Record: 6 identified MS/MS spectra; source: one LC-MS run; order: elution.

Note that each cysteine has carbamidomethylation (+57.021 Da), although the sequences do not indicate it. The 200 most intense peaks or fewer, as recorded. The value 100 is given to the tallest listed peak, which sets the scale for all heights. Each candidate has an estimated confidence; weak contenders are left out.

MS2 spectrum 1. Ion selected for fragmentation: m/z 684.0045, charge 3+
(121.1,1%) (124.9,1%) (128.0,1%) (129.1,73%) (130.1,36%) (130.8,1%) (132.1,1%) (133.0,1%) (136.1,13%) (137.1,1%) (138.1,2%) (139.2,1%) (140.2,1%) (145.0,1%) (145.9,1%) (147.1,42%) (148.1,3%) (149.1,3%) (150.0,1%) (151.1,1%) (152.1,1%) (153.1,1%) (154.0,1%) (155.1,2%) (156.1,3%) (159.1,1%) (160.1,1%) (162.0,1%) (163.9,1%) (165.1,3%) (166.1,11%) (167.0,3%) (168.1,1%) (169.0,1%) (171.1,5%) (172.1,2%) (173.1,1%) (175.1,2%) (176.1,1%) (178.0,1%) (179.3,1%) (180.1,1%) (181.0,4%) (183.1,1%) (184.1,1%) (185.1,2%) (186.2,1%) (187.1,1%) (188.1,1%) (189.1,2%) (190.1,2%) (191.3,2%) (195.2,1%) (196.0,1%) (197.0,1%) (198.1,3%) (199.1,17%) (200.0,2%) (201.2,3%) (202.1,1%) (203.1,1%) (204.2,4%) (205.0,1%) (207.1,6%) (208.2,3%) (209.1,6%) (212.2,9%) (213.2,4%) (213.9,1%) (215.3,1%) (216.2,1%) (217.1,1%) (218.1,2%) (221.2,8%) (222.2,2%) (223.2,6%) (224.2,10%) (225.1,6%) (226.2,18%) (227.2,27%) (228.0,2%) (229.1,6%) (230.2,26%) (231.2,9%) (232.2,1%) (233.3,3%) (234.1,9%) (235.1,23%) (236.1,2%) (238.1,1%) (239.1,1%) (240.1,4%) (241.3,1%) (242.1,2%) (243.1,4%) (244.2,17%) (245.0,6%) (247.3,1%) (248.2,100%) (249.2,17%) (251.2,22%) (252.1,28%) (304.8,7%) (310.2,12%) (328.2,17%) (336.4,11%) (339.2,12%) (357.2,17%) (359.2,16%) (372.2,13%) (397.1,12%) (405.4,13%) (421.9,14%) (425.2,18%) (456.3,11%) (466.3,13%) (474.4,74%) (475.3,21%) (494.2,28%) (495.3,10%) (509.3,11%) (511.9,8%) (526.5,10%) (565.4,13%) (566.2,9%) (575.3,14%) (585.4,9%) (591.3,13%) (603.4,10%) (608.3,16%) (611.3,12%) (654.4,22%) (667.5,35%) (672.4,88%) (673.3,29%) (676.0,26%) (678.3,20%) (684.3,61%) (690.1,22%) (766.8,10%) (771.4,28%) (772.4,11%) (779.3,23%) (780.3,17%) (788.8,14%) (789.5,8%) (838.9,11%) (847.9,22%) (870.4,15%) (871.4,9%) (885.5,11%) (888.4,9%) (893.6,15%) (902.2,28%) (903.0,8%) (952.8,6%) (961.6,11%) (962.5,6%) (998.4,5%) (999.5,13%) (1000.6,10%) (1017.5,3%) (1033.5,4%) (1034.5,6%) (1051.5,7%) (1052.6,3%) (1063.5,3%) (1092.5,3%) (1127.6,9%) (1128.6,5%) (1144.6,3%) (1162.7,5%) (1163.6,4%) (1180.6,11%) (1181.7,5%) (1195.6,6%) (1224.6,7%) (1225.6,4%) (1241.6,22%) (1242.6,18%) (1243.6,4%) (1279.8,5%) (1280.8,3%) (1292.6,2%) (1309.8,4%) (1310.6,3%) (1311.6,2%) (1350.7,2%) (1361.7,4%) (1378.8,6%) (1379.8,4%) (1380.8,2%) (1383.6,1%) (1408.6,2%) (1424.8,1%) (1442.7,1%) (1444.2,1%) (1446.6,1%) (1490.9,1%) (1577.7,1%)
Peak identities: 248.2 y(2), 672.4 y(6), 474.4 y(4), 129.1 y(1)-H2O, 147.1 y(1), 673.3 y(6) 13C, 771.4 b(6), 494.2 b(4), 902.2 b(15)++, 227.2 b(2)-NH3, 230.2 y(2)-H2O, 690.1 b(11)++, 1241.6 b(10), 475.3 y(4) 13C, 678.3 parent-H2O+++, 1242.6 b(10) 13C, 226.2 b(2)-H2O, 244.2 b(2), 357.2 b(3), 608.3 b(5), 870.4 b(7), 788.8 b(13)++, 575.3 y(5), 405.4 y(7)++, 999.5 b(8), 466.3 a(4), 136.1 immonium Y, 339.2 b(3)-H2O, 456.3 y(4)-H2O, 772.4 b(6) 13C, 1180.6 y(10), 961.6 y(16)++, 495.3 b(4) 13C, 1000.6 b(8) 13C, 526.5 y(9)++ or b(13)+++, 1127.6 b(9), 871.4 b(7) 13C, 304.8 b(5)++, 1224.6 b(10)-NH3, 1051.5 y(9), 1034.5 y(9)-NH3, 1279.8 y(11), 1128.6 b(9) 13C, 1181.7 y(10) 13C, 1033.5 y(9)-H2O, 1225.6 b(10)-NH3 13C, 1280.8 y(11) 13C, 1052.6 y(9) 13C
Putative peptide: KDIHNYVEQNHPTPETK
Confidence: 0.99
Not ruled out: -
Modified residues: none
Formula: C89H136N26O30
Precursor error: +0.1 ppm
Protein: Aconitate hydratase A (acnA, A0QX20)
Species: Mycolicibacterium smegmatis

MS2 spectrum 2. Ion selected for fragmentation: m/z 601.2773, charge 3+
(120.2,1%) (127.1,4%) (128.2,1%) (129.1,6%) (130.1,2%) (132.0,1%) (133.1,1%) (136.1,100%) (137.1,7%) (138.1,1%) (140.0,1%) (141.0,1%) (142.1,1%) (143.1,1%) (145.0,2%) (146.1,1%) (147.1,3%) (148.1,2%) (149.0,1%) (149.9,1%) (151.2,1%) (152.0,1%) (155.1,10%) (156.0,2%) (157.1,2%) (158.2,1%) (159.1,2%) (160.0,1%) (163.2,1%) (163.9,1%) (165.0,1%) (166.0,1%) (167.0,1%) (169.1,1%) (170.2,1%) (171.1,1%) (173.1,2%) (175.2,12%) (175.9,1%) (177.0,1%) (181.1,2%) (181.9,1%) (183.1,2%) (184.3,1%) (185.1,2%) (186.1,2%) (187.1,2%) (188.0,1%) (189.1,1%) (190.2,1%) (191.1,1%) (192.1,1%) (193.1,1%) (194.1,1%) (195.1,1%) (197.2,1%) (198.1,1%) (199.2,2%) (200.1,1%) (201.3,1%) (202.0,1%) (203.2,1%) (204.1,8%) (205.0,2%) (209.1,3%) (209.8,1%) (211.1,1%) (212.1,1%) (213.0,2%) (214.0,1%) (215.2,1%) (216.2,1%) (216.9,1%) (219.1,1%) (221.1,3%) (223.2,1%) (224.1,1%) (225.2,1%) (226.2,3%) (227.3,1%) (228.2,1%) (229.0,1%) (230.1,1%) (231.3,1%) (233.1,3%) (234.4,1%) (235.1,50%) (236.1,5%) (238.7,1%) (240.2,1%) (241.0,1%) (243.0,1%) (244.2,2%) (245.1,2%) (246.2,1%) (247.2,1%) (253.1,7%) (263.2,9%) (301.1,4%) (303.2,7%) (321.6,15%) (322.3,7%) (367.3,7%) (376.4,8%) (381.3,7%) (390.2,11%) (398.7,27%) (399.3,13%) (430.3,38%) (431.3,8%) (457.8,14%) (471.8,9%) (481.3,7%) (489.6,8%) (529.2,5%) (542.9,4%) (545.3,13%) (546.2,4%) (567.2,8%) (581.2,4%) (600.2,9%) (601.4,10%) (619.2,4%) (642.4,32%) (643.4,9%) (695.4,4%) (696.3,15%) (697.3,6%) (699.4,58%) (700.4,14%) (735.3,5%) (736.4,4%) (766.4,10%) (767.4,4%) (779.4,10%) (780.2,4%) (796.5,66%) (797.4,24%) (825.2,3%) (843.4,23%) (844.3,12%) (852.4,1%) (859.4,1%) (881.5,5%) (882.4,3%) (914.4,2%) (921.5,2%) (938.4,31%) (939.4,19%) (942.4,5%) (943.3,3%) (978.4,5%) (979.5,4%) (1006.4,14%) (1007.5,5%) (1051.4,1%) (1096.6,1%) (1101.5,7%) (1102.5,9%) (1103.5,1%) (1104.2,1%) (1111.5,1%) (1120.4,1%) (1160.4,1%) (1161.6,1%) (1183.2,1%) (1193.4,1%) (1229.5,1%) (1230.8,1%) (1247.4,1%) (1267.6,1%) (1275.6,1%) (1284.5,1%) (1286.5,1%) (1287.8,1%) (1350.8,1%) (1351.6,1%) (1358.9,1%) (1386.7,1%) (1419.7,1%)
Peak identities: 136.1 immonium Y, 796.5 y(8), 699.4 y(7), 430.3 y(4), 642.4 y(6), 398.7 y(8)++, 797.4 y(8) 13C, 843.4 b(8), 321.6 y(6)++, 696.3 b(7), 700.4 y(7) 13C, 1006.4 b(9), 545.3 y(5), 175.2 y(1), 844.3 b(8) 13C, 390.2 y(8)-NH3++ or y(8)-H2O++, 779.4 y(8)-NH3, 643.4 y(6) 13C, 567.2 b(6), 431.3 y(4) 13C, 697.3 b(7) 13C, 1007.5 b(9) 13C, 735.3 y(13)-H2O++, 546.2 y(5) 13C, 780.2 y(8)-NH3 13C, 127.1 b(2)-H2O, 226.2 b(3)-H2O
Putative peptide: GSVAHDEM[+15.9949]YPGPDGVVR
Confidence: 0.99
Not ruled out: -
Modified residues: oxidation on M8
Formula: C76H116N22O27S
Precursor error: -0.0 ppm
Protein: Chorismate synthase (aroC, A0QWQ9)
Species: Mycolicibacterium smegmatis

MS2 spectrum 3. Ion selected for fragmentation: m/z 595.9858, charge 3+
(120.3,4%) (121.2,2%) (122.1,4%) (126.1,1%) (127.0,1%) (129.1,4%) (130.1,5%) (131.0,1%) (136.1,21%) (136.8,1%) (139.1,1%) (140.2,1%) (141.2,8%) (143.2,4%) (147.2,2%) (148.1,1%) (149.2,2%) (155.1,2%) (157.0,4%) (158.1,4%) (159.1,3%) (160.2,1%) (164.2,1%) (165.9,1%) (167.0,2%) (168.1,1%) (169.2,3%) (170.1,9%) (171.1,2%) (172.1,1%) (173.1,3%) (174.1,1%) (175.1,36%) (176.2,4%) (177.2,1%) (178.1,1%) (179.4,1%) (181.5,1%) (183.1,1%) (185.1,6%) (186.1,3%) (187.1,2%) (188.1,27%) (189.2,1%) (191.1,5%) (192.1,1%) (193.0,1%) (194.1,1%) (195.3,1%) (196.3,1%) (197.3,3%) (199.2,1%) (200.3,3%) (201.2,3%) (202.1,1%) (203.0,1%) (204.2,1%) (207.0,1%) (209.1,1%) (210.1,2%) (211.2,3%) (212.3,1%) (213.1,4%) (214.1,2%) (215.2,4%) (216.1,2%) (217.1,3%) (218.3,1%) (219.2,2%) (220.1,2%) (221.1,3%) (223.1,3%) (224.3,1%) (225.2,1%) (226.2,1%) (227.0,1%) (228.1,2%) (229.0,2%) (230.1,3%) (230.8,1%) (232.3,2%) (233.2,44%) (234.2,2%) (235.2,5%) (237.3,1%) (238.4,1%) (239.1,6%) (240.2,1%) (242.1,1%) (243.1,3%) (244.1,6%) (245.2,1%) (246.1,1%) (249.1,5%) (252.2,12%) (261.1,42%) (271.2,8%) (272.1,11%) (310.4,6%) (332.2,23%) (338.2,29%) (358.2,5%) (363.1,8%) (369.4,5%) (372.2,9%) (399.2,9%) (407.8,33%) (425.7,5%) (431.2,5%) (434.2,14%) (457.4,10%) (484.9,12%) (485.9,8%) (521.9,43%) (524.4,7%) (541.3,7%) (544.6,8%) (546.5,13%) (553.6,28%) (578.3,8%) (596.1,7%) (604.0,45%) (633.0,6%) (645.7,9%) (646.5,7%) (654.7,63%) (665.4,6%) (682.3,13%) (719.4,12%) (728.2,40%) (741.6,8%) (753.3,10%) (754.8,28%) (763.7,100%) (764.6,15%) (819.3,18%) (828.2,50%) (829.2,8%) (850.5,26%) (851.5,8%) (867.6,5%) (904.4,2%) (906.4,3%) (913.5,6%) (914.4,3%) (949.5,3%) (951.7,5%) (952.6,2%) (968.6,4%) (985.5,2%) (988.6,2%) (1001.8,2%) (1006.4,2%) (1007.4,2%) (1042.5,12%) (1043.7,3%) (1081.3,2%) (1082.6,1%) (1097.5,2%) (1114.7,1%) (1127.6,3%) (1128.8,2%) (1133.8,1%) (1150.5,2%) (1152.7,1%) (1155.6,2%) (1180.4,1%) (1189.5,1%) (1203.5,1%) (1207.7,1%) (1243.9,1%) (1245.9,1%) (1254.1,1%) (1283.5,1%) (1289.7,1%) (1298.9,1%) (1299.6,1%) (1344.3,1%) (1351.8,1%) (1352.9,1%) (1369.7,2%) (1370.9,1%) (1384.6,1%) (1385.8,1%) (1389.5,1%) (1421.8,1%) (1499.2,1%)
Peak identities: 763.7 y(14)++, 654.7 y(12)++, 828.2 y(15)++, 604.0 y(11)++, 233.2 a(2), 261.1 b(2), 728.2 y(13)++, 175.1 y(1), 754.8 y(14)-H2O++ or y(14)-NH3++, 553.6 y(10)++, 850.5 y(8)-NH3, 332.2 b(3), 819.3 y(15)-H2O++ or y(15)-NH3++, 434.2 y(8)++, 546.5 y(15)-H2O+++, 484.9 y(9)++, 645.7 y(12)-H2O++, 271.2 y(4)++, 851.5 y(8)-NH3 13C, 541.3 y(4), 867.6 y(8), 968.6 y(9), 243.1 b(2)-H2O
Putative peptide: MEAFTTHTGIGVPLRR
Confidence: 0.99
Not ruled out: -
Modified residues: none
Formula: C78H128N24O22S
Precursor error: -0.0 ppm
Protein: 3-isopropylmalate dehydratase small subunit (leuD, A0QUZ0)
Species: Mycolicibacterium smegmatis

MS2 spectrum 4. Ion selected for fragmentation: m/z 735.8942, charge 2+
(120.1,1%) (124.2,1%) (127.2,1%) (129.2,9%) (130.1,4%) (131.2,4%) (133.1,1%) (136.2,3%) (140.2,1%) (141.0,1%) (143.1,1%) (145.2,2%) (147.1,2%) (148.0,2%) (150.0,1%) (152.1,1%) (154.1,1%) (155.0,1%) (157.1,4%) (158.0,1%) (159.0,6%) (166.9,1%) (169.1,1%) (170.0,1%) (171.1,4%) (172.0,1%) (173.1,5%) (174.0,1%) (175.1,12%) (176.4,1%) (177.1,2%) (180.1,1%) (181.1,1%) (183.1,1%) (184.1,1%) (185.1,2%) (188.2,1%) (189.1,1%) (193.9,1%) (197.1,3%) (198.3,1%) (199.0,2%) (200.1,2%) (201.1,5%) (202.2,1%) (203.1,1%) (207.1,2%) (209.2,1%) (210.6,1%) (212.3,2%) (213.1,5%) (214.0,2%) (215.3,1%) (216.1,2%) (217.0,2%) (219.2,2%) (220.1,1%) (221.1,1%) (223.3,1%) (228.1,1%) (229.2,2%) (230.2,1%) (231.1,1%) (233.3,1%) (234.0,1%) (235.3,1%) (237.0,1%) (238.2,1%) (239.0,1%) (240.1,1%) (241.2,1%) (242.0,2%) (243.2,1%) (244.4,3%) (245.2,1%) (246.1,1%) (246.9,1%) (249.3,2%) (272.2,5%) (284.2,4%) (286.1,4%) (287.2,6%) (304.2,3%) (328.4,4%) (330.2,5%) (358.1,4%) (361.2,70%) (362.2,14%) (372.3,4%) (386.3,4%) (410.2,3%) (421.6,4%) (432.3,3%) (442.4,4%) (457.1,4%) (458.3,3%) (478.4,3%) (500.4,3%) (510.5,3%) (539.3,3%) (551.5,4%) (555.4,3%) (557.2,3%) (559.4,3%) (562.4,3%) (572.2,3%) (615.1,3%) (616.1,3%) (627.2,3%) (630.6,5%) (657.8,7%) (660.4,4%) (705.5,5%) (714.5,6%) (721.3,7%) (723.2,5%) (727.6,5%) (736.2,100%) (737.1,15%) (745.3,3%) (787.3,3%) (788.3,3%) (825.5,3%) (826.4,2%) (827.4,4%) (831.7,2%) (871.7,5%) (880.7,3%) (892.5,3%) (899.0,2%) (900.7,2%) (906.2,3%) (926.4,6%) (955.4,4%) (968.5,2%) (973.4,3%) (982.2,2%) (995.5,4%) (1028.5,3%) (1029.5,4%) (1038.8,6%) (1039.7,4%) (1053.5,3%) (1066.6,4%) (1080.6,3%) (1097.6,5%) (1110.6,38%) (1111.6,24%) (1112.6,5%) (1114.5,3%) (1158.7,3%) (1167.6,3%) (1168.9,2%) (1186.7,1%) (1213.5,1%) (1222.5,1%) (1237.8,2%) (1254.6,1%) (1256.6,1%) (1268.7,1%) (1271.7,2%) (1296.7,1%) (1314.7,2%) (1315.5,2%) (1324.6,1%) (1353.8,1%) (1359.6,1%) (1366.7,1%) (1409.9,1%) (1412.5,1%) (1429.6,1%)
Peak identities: 361.2 y(2), 1110.6 b(11), 1111.6 b(11) 13C, 362.2 y(2) 13C, 175.1 y(1), 287.2 b(3), 926.4 y(7)-NH3, 330.2 a(4), 131.2 a(2), 995.5 b(10), 358.1 b(4), 157.1 y(1)-H2O, 1167.6 y(10)-NH3, 745.3 y(5)
Putative peptide: SAQAGLTPLRDWR
Confidence: 0.99
Not ruled out: -
Modified residues: none
Formula: C64H103N21O19
Precursor error: -0.0 ppm
Protein: dTDP-4-dehydrorhamnose reductase (rmlD, A0QTF8)
Species: Mycolicibacterium smegmatis

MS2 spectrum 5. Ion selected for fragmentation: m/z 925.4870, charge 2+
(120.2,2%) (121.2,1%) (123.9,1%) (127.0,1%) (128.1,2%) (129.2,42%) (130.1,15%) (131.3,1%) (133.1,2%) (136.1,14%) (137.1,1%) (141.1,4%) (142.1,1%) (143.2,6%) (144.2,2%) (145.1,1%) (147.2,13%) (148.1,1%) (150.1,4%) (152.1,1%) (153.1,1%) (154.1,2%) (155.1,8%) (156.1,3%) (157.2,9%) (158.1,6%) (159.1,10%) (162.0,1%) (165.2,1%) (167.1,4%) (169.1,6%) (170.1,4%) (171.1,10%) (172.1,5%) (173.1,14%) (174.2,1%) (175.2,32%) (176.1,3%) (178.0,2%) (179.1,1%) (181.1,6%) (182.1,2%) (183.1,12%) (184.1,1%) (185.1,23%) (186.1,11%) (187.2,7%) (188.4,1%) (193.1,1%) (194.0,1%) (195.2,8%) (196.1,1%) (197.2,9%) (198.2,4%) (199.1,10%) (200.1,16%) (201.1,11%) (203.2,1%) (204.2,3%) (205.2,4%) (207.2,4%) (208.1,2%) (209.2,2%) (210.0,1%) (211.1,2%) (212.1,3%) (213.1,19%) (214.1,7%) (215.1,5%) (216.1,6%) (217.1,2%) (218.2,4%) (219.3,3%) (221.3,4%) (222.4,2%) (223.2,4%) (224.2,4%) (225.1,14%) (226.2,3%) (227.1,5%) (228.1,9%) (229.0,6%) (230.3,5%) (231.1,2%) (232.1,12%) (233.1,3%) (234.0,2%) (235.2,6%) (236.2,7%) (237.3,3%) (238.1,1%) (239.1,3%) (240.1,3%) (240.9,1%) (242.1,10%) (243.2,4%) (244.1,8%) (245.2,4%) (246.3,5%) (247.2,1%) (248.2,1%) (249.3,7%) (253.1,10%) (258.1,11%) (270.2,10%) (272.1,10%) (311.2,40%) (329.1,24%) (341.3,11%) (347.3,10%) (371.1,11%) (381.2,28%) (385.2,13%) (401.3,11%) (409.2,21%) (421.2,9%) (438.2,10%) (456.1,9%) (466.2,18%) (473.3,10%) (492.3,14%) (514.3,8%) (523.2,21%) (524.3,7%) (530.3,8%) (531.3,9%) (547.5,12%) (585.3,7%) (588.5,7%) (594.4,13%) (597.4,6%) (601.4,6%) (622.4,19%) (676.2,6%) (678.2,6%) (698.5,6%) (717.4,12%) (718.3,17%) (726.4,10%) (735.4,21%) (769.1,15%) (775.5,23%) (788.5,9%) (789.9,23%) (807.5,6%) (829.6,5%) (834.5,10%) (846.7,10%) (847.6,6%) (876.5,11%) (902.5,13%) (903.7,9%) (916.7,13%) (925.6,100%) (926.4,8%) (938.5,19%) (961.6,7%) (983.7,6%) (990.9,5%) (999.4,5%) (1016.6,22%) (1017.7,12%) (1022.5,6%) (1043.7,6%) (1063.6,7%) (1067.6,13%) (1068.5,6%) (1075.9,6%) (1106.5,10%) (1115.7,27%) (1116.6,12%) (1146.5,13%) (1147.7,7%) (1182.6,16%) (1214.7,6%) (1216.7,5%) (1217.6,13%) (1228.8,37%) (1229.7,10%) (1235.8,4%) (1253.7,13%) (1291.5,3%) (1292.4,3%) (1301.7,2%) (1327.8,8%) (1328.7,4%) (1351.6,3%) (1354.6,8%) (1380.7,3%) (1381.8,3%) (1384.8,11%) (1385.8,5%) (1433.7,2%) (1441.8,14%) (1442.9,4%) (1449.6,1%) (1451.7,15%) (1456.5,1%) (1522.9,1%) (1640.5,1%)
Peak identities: 129.2 a(2), 1228.8 y(11), 175.2 y(1), 381.2 a(4), 1115.7 y(10), 1016.6 y(9), 409.2 b(4), 735.4 b(8), 523.2 b(6), 622.4 b(7), 466.2 b(5), 1441.8 y(14), 594.4 a(7), 916.7 parent-H2O++, 902.5 y(8), 717.4 b(8)-H2O or y(6), 1017.7 y(9) 13C, 1384.8 y(13), 272.1 b(3), 834.5 b(9), 438.2 a(5), 159.1 immonium W, 1229.7 y(11) 13C, 531.3 y(4), 903.7 y(8) 13C, 788.5 y(7), 157.2 b(2), 244.1 a(3), 514.3 y(4)-NH3, 1327.8 y(12), 524.3 b(6) 13C, 1385.8 y(13) 13C, 1442.9 y(14) 13C, 1328.7 y(12) 13C, 1301.7 b(14)-H2O
Putative peptide: GVDHGGVIVNNASVLGWR
Confidence: 0.99
Not ruled out: -
Modified residues: none
Formula: C81H128N26O24
Precursor error: -0.0 ppm
Protein: Short-chain dehydrogenase/reductase SDR (MSMEI_5851, I7GFZ0)
Species: Mycolicibacterium smegmatis

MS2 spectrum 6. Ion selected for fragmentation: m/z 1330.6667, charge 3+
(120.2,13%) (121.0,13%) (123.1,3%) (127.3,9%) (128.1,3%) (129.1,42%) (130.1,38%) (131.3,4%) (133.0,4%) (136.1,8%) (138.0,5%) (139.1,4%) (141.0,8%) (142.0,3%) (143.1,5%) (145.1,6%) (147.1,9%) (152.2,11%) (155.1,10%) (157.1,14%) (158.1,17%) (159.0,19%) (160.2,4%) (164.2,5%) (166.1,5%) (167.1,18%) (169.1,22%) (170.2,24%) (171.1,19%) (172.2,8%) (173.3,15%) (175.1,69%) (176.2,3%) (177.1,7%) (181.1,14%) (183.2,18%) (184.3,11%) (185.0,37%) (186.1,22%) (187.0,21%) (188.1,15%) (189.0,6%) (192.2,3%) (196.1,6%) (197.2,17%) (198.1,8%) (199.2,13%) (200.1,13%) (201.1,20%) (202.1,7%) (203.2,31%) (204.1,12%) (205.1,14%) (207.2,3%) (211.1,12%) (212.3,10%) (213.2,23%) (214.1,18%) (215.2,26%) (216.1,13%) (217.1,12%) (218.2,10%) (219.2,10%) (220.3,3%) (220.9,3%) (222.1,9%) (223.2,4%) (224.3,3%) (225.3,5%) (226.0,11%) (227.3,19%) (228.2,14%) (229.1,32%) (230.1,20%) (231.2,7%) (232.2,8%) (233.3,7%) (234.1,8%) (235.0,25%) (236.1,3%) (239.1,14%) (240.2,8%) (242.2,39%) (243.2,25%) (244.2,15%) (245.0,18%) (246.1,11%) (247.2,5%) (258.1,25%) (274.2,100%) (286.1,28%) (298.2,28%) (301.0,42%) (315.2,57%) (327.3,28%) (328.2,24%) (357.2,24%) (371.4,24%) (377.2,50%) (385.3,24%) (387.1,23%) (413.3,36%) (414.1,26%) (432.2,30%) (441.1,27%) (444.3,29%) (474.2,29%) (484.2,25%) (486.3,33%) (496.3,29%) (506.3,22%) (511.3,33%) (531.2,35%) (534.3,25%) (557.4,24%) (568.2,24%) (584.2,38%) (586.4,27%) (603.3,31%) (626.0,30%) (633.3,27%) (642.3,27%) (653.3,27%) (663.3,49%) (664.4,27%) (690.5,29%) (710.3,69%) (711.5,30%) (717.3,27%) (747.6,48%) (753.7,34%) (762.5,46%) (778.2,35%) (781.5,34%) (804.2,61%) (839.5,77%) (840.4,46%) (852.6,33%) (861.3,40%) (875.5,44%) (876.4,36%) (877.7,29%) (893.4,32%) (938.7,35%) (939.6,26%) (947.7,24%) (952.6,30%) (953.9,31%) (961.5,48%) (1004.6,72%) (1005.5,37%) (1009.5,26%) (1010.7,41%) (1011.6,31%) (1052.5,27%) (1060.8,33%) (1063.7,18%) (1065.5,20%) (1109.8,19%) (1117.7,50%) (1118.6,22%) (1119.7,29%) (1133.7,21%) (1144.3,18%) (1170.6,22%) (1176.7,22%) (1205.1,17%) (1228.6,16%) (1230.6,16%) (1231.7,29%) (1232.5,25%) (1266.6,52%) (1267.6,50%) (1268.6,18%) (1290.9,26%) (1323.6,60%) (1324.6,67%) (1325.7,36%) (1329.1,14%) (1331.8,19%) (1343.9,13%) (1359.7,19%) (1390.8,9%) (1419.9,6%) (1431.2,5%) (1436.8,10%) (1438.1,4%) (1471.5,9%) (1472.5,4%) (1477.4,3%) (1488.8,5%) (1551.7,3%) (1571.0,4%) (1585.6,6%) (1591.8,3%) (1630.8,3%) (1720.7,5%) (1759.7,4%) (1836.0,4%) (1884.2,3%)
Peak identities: 839.5 y(7), 1004.6 b(9), 175.1 y(1), 710.3 y(6), 1324.6 parent-H2O+++, 804.2 b(15)++, 1323.6 y(12), 315.2 a(3), 1266.6 y(11), 377.2 y(3), 1267.6 y(11) 13C, 747.6 b(14)++, 840.4 y(7) 13C, 1010.7 b(19)++, 1005.5 b(9) 13C, 938.7 y(8), 711.5 y(6) 13C, 1119.7 b(10), 327.3 y(5)++, 653.3 y(5), 215.2 b(2), 939.6 y(8) 13C, 1009.5 y(9), 1176.7 b(11), 506.3 y(4), 159.0 immonium W, 1144.3 b(21)-H2O++, 158.1 y(1)-NH3, 157.1 y(1)-H2O, 120.2 immonium F, 1436.8 b(13), 220.9 b(4)++
Putative peptide: LTKPHEANLDGIFGLLSNVVWTNFGPCAVEGFETTR
Confidence: 0.90
Not ruled out: -
Modified residues: only the fixed ones
Formula: C180H273N47O54S
Precursor error: +0.0 ppm
Protein: 2,3,4,5-tetrahydropyridine-2,6-dicarboxylate N-succinyltransferase (dapD, A0R2G5)
Species: Mycolicibacterium smegmatis

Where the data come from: Sample organism: Mycolicibacterium smegmatis. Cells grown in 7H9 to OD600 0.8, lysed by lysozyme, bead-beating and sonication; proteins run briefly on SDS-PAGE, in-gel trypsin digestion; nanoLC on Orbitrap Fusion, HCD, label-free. Sample details: material: whole cells; medium: Middlebrook 7H9; time: mid-exponential phase (OD600 0.8); genotype: wild type. Protease used: trypsin. Instrument = Orbitrap Fusion. MS2 resolution: low (0.5 m/z tolerance).